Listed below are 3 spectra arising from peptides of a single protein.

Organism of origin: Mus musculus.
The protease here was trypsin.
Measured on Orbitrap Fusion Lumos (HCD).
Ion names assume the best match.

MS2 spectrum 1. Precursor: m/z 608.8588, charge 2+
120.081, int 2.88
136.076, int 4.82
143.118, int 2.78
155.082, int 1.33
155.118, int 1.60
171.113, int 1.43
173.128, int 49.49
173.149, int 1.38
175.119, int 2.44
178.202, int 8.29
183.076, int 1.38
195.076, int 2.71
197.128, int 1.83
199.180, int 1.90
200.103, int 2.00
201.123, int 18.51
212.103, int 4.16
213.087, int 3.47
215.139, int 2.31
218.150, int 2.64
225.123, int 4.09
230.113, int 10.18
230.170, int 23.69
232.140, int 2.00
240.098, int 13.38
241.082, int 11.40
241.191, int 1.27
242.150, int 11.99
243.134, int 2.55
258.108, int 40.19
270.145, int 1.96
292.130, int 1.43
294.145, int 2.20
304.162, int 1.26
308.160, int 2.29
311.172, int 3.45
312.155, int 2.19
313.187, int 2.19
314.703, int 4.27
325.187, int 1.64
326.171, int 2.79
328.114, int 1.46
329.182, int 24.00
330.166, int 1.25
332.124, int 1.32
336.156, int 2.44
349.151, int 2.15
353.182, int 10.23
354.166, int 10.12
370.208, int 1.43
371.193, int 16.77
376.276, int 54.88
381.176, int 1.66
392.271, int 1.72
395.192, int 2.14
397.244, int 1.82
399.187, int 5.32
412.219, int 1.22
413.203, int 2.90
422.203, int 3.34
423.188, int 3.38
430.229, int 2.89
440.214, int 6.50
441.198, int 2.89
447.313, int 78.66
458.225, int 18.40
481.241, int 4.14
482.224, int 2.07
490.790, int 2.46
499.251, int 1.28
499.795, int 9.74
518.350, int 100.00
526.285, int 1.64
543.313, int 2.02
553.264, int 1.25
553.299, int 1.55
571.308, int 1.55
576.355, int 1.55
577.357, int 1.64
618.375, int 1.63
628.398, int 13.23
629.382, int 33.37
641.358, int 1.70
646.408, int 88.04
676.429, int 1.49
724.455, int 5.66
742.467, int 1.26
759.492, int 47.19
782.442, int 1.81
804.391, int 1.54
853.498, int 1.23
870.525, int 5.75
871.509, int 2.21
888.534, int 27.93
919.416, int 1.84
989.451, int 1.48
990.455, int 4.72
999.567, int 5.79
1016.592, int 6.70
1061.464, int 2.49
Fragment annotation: 376.276 [y1] | 447.313 [y2] | 518.350 [y3] | 646.408 [y4] | 759.492 [y5] | 888.534 [y6] | 1016.592 [y7] | 201.123 [b2] | 329.182 [b3] | 458.225 [b4] | 571.308 [b5] | 628.398 [y4-H2O] | 629.382 [y4-NH3] | 742.467 [y5-NH3] | 870.525 [y6-H2O] | 871.509 [y6-NH3] | 999.567 [y7-NH3] | 499.795 [y7-H2O^2] | 311.172 [b3-H2O] | 312.155 [b3-NH3] | 440.214 [b4-H2O] | 441.198 [b4-NH3] | 553.299 [b5-H2O] | 173.128 [a2] | 430.229 [a4] | 543.313 [a5] | 200.103 [int QA] | 215.139 [int EL-CO] | 225.123 [int EL-H2O] | 230.113 [int QE-CO] | 240.098 [int QE-H2O] | 242.150 [int IQ] | 243.134 [int EL] | 258.108 [int QE] | 313.187 [int LQA] | 353.182 [int IQE-H2O] | 371.193 [int IQE] | 499.251 [int QELQ] | 230.170 [whole tag]
Putative peptide: SIQELQAAK[TMT6plex], high, 99%

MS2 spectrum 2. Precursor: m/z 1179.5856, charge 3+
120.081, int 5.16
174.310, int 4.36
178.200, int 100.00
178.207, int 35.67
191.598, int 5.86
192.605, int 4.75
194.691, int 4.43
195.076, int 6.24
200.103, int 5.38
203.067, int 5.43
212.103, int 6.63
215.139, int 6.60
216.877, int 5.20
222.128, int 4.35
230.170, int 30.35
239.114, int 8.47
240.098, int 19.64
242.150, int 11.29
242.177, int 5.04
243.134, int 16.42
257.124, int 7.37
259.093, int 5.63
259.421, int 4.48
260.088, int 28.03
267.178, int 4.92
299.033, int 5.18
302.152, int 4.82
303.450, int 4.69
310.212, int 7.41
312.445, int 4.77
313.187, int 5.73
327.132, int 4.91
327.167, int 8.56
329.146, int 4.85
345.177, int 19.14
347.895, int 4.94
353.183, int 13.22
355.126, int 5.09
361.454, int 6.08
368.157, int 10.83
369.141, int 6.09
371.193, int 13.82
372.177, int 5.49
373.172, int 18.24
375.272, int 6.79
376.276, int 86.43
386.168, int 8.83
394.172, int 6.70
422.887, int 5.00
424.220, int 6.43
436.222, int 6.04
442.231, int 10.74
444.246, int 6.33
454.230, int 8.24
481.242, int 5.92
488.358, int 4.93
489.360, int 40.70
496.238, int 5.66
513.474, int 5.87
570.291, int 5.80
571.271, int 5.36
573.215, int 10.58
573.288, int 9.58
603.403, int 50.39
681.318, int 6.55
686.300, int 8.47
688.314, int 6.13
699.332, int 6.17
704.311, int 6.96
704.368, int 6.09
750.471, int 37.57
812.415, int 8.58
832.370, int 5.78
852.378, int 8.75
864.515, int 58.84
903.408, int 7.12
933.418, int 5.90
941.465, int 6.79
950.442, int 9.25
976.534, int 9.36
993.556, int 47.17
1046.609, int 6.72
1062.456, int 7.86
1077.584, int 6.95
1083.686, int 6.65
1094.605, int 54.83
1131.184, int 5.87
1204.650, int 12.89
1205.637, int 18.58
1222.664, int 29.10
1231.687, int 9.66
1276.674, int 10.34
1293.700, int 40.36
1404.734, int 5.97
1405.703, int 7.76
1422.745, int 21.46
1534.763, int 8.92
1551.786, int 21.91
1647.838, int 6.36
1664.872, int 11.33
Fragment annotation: 376.276 [y1] | 489.360 [y2] | 603.403 [y3] | 750.471 [y4] | 864.515 [y5] | 993.556 [y6] | 1094.605 [y7] | 1222.664 [y8] | 1293.700 [y9] | 1422.745 [y10] | 1551.786 [y11] | 1664.872 [y12] | 203.067 [b2] | 260.088 [b3] | 373.172 [b4] | 573.288 [b6] | 688.314 [b7] | 933.418 [b10] | 1062.456 [b11] | 976.534 [y6-NH3] | 1077.584 [y7-NH3] | 1204.650 [y8-H2O] | 1205.637 [y8-NH3] | 1276.674 [y9-NH3] | 1404.734 [y10-H2O] | 1534.763 [y11-NH3] | 1647.838 [y12-NH3] | 454.230 [b5-H2O] | 345.177 [a4] | 200.103 [int QA] | 215.139 [int EL-CO] | 242.150 [int LQ] | 243.134 [int EL] | 257.124 [int QQ] | 259.093 [int EE] | 313.187 [int LQA] | 329.146 [int EAQ] | 353.183 [int ELQ-H2O] | 368.157 [int EQQ-H2O] | 371.193 [int ELQ] | 372.177 [int LEE] | 386.168 [int EQQ] | 442.231 [int AELQ] | 120.081 [immonium F] | 230.170 [whole tag]
Putative peptide: SDGLVTDSSAELQALEQQLEEAQTENFNIK[TMT6plex], high, 99%

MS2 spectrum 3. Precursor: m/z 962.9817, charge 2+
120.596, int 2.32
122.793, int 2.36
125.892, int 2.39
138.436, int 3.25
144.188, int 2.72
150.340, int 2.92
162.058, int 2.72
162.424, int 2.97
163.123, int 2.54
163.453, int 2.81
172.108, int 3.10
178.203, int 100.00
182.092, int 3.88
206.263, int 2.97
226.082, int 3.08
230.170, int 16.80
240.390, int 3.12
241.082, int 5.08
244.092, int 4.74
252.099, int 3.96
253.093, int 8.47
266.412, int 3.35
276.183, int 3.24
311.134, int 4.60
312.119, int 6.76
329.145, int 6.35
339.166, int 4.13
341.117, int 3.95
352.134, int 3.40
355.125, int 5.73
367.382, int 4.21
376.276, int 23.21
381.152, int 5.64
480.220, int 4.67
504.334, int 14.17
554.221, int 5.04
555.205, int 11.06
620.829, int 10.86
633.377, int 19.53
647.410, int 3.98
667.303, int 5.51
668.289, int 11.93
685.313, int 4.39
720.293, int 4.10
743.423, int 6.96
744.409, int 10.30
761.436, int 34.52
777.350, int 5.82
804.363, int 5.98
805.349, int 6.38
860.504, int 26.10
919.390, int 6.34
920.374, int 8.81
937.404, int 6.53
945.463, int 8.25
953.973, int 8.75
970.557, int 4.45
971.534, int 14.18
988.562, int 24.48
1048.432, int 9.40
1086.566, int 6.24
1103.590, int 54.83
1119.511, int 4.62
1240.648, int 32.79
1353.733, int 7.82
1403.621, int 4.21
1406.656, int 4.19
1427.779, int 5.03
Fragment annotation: 376.276 [y1] | 504.334 [y2] | 633.377 [y3] | 761.436 [y4] | 860.504 [y5] | 988.562 [y6] | 1103.590 [y7] | 1240.648 [y8] | 620.829 [y8^2] | 1353.733 [y9] | 329.145 [b3] | 685.313 [b6] | 937.404 [b8] | 743.423 [y4-H2O] | 744.409 [y4-NH3] | 970.557 [y6-H2O] | 971.534 [y6-NH3] | 1086.566 [y7-NH3] | 182.092 [b2-H2O] | 311.134 [b3-H2O] | 312.119 [b3-NH3] | 554.221 [b5-H2O] | 555.205 [b5-NH3] | 667.303 [b6-H2O] | 668.289 [b6-NH3] | 804.363 [b7-H2O] | 805.349 [b7-NH3] | 919.390 [b8-H2O] | 920.374 [b8-NH3] | 1048.432 [b9-NH3] | 1403.621 [b12-H2O] | 172.108 [a2] | 953.973 [precursor-H2O^2] | 226.082 [int EN-H2O] | 244.092 [int EN] | 253.093 [int HD] | 381.152 [int HDQ] | 480.220 [int NLHD] | 230.170 [whole tag]
Putative peptide: QAEENLHDQVQEQK[TMT6plex], high, 99%

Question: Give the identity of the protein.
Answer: Early endosome antigen 1 (Eea1, Q8BL66).

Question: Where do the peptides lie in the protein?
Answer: SDGLVTDSSAELQALEQQLEEAQTENFNIK (126-155), QAEENLHDQVQEQK (593-606), SIQELQAAK (1076-1084).

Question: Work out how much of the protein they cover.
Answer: 53 of 1411 residues, which is 4%.